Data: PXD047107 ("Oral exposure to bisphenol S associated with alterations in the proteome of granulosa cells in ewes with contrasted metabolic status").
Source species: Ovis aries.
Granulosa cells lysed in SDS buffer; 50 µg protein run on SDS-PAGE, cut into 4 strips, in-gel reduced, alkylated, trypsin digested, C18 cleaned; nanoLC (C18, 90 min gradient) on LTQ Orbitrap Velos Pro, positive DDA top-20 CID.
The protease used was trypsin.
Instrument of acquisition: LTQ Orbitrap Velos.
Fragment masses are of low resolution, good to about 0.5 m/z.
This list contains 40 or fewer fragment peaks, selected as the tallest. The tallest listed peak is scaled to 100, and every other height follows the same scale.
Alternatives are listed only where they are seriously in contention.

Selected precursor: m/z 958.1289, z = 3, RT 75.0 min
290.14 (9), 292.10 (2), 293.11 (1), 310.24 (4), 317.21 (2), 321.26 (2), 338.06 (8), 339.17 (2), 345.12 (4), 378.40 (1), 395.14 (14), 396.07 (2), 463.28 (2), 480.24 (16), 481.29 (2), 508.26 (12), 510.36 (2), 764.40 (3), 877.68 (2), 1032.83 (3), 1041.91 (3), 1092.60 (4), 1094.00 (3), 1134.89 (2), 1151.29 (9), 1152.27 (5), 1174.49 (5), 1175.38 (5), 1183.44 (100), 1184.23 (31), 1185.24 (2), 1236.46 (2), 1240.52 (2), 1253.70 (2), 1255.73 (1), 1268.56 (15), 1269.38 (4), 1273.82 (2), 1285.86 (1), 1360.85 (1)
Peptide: YC(pam)GIPGEYWLGNDKISQLTNM(ox)GPTK (40%)
Neutral mass: 2871.365 Da
Matched peaks:
290.14 9 n/a
292.10 2 n/a
293.11 1 n/a
310.24 4 a2
317.21 2 n/a
321.26 2 n/a
338.06 8 b2
339.17 2 n/a
345.12 4 y3
378.40 1 n/a
395.14 14 b3
396.07 2 b3 M+1
463.28 2 n/a
480.24 16 a4
481.29 2 n/a
508.26 12 b4
510.36 2 n/a
764.40 3 y7
877.68 2 n/a
1032.83 3 n/a
1041.91 3 n/a
1092.60 4 y10
1094.00 3 n/a
1134.89 2 n/a
1151.29 9 n/a
1152.27 5 n/a
1174.49 5 n/a
1175.38 5 n/a
1183.44 100 y21++
1184.23 31 n/a
1185.24 2 n/a
1236.46 2 n/a
1240.52 2 n/a
1253.70 2 n/a
1255.73 1 n/a
1268.56 15 y23++
1269.38 4 n/a
1273.82 2 n/a
1285.86 1 n/a
1360.85 1 n/a